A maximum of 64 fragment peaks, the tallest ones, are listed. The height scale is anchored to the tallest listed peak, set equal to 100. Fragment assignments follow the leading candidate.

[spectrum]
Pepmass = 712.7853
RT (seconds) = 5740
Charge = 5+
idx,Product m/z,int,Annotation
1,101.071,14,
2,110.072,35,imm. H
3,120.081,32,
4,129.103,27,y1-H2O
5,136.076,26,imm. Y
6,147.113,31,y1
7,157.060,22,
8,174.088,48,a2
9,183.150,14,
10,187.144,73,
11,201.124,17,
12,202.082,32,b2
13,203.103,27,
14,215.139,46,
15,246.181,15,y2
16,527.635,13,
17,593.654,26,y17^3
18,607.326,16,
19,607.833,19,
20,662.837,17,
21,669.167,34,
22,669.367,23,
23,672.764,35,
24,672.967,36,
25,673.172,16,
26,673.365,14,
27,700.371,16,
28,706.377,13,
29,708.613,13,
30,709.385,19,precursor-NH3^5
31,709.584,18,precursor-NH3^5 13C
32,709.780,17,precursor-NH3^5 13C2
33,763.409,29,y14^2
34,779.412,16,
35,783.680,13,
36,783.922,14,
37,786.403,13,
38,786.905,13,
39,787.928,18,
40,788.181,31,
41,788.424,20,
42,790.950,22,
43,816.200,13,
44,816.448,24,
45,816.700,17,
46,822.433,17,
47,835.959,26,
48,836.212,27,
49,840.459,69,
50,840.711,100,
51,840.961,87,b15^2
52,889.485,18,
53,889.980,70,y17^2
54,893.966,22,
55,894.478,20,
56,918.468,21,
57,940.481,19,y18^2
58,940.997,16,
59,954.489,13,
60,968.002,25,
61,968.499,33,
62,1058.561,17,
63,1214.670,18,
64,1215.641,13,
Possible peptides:
* NSPLVSRLTLYDIAHTPGVAADLSHIETRAN[Deamidated]VK (50%)
Precursor neutral mass: 3558.890 Da

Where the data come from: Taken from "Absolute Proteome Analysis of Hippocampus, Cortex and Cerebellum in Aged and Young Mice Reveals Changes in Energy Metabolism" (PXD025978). The sample was obtained from Mus musculus. Experimental condition: strain: C57BL/10J; extract: SDS lysate, MED FASP LysC and trypsin digest. Protease: trypsin. The instrument was Q Exactive HF, and the fragmentation method was HCD.